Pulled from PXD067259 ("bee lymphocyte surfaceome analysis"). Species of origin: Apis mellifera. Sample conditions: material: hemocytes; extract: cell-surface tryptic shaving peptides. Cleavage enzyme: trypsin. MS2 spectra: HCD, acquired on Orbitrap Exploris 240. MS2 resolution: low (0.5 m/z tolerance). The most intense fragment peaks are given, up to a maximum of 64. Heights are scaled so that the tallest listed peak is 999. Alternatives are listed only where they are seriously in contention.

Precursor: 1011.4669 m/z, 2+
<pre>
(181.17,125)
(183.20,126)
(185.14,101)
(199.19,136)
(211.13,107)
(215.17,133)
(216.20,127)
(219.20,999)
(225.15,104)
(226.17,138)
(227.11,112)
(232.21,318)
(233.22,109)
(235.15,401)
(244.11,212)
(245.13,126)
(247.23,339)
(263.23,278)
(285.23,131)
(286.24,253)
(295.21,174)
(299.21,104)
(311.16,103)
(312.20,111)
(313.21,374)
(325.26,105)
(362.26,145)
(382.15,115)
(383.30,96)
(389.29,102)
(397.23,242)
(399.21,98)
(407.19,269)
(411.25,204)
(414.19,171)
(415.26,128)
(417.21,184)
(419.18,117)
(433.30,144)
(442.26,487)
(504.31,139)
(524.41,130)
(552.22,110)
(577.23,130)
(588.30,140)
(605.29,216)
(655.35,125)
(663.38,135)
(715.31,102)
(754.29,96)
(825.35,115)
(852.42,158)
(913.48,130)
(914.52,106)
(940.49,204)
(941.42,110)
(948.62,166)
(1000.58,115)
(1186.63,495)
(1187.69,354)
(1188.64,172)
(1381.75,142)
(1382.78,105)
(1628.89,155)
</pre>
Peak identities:
mz,ion
232.21,y2
524.41,y4
247.23,b2
362.26,b3
419.18,b4
663.38,b6
913.48,b8
1000.58,b9
1186.63,b11
215.17,y2-NH3
219.20,a2
504.31,a5
1187.69,b11+i
Suggested sequence: FVDGLMIHSGEPTNEYVN [almost certain, 99%]
PTMs: none
Theoretical neutral mass: 2020.9200 Da
Mass error: -0.4 ppm
Intensity explained: 30%
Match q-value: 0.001
Taxon: Apis mellifera
Precursor neutral mass: 2020.919 Da
Peptide ends: one end was not made by the enzyme
Order taken from the database: F1-V2, L5-M6, I7-H8, G10-E11, P12-N14, E15-Y16, V17-N18